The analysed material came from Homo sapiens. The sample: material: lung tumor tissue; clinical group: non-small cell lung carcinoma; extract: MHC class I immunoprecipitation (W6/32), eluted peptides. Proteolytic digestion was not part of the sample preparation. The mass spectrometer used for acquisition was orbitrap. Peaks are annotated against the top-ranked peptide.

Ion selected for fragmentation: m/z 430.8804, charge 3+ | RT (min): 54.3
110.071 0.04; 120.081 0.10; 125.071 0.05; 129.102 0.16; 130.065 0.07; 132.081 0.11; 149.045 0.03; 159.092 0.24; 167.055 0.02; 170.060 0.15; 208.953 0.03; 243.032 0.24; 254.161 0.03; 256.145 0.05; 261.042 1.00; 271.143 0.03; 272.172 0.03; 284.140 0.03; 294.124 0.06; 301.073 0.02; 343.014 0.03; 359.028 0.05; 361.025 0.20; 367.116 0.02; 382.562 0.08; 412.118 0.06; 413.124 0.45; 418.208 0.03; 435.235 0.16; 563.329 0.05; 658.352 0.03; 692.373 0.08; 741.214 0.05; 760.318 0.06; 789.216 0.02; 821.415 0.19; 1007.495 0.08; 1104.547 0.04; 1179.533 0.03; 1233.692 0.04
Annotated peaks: 435.235 (y3 +PRY), 563.329 (y4 +K), 692.373 (y5 +E), 821.415 (y6 +E), 1007.495 (y7 +W), 1104.547 (y8 +P), 284.140 (b2 +WP), 418.208 (y3-NH3), 256.145 (a2), 159.092 (imm(W))
Match: WPWEEKPRY
Confidence: 0.99
PTMs: none
Elemental formula: C63H83N15O15
Precursor mass error: +0.0 ppm
Explained intensity: 22%
Bonds covered: 6 of 8
Organism: Homo sapiens
Neutral mass: 1289.619 Da